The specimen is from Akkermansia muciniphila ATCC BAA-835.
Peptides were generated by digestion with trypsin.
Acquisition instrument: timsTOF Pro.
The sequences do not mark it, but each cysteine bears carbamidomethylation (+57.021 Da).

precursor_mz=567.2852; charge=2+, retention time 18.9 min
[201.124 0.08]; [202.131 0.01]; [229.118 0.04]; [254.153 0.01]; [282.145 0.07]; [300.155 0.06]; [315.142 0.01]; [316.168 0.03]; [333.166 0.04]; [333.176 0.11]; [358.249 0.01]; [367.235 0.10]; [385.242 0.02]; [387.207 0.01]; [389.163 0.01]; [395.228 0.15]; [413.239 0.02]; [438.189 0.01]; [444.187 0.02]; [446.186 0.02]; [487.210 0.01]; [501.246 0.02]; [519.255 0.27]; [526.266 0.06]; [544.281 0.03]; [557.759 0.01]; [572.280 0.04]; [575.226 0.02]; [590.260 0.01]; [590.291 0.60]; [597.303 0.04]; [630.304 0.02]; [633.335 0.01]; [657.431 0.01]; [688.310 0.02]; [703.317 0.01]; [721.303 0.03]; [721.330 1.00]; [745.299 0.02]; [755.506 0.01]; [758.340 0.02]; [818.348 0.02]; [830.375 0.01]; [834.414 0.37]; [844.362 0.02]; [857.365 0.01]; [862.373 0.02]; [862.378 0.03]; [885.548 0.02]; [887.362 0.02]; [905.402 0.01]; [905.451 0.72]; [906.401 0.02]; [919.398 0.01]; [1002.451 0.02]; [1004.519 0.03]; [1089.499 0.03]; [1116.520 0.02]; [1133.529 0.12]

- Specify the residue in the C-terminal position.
  It is lysine (K).

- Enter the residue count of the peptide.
  Peptide length = 10 residues.

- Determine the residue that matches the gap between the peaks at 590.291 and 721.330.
  The residue matching the gap of 131.039 is methionine (M), residue mass 131.040.

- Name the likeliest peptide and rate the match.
  1) EVALMAWGEK [99%]

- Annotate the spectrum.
  333.176 y(3) +GEK; 519.255 y(4) +W; 590.291 y(5) +A; 721.330 y(6) +M; 834.414 y(7) +L; 905.451 y(8) +A; 1004.519 y(9) +V; 229.118 b(2) +EV; 300.155 b(3) +A; 413.239 b(4) +L; 544.281 b(5) +M; 501.246 y(4)-H2O; 572.280 y(5)-H2O; 703.317 y(6)-H2O; 282.145 b(3)-H2O; 395.228 b(4)-H2O; 526.266 b(5)-H2O; 597.303 b(6)-H2O; 201.124 a(2); 385.242 a(4); 315.142 internal AWG; 316.168 internal ALM; 387.207 internal ALMA; 389.163 internal MAW; 444.187 internal AWGE; 446.186 internal MAWG

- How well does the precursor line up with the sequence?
  Calculated m/z 567.2866 implies an error of -2.5 ppm.

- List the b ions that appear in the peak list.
  b2, b3, b4 and b5.